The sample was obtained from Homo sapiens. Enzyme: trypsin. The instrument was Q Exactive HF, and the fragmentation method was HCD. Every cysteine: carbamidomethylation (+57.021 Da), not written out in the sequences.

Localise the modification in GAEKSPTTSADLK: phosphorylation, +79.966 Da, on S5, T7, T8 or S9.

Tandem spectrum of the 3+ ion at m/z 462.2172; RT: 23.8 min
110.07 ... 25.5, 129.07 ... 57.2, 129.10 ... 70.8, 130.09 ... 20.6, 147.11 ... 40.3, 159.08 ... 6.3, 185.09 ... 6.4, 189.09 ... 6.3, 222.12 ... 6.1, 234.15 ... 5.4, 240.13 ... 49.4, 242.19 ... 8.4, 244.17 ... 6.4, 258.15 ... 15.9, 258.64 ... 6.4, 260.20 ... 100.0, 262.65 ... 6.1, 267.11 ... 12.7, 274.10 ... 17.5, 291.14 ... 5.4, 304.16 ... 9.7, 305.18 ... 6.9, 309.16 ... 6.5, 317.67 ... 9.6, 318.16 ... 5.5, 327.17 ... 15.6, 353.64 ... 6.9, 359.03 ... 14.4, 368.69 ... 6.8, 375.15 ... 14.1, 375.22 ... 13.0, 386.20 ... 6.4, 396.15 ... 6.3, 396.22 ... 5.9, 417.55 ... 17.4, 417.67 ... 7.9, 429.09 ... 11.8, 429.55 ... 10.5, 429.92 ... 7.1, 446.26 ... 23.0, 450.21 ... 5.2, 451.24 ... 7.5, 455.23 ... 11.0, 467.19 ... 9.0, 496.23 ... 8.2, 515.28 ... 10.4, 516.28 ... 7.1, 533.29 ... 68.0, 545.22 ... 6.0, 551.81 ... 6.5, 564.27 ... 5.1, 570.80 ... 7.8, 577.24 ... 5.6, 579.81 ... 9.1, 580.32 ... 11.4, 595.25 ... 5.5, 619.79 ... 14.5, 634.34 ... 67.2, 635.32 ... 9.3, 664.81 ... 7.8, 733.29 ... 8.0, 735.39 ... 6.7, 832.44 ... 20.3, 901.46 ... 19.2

Judged by y7 at 735.39 and y8 at 832.44, the fit is to S5 and not to T7. With the modification on S5 there is a fit to y6++ at 317.67, y6 at 634.34 and y8 at 832.44; with it on T8 there is not. y5 at 533.29, y6 at 634.34 and y8 at 832.44 can be explained by S5 but not by S9. Site: S5. Peptide: GAEKS(ph)PTTSADLK.

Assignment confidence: confident, 99%
Identified fragments: y1 = 147.11, y2 = 260.20, y3 = 375.22, y4 = 446.26, y5 = 533.29, y6 = 634.34, y6++ = 317.67, y7 = 735.39, y8 = 832.44, y10++ = 564.27, b2 = 129.07, b4 = 386.20, y1-H2O = 129.10, y1-NH3 = 130.09, y2-H2O = 242.19, y5-H2O = 515.28, y5-H2O++ = 258.15, y9-H3PO4 = 901.46, y9-H3PO4++ = 451.24, y11-H3PO4++ = 579.81, y11-H2O++ = 619.79, b4-NH3++ = 185.09, b5-H3PO4 = 455.23, b7-H2O = 733.29, b7-H3PO4++ = 327.17, b8-H2O++ = 417.67, precursor-H3PO4+++ = 429.55, int. SA = 159.08, int. TS = 189.09, int. SAD = 274.10, int. TSAD = 375.15
Likely interfering peptide: HEEAPGHRPTTNPNASK (4+, m/z 461.48): y2 = 234.15, b2 = 267.11, y3 = 305.18, b3 = 396.15, b4 = 467.19, y5 = 516.28